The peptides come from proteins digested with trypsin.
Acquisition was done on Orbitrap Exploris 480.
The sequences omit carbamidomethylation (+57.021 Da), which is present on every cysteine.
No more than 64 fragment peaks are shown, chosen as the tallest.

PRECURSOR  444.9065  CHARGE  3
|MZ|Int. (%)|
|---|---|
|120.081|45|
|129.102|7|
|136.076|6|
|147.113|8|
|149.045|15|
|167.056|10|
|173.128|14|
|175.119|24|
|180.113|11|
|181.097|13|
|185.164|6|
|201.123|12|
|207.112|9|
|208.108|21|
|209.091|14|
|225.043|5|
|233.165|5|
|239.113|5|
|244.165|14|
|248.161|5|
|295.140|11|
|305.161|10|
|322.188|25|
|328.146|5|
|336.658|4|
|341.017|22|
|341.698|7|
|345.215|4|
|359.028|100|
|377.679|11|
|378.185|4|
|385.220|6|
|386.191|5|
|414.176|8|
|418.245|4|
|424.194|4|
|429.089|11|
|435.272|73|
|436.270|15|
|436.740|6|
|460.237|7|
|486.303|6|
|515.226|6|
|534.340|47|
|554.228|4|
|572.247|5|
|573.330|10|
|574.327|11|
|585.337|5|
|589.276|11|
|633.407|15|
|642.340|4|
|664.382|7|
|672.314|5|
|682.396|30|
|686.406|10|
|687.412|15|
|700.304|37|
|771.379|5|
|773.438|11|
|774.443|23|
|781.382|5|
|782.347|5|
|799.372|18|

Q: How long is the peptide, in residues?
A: 11 amino acid residues.

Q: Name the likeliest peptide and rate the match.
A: FEHTGQVVLFR
Match confidence: firm, 99%

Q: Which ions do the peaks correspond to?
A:
175.12	y1
322.19	y2
435.27	y3
534.34	y4
633.41	y5
414.18	b3
515.23	b4
572.25	b5
700.30	b6
799.37	b7
305.16	y2-NH3
418.25	y3-NH3
782.35	b7-NH3
672.31	a6
771.38	a7
424.19	internal HTGQ
120.08	imm F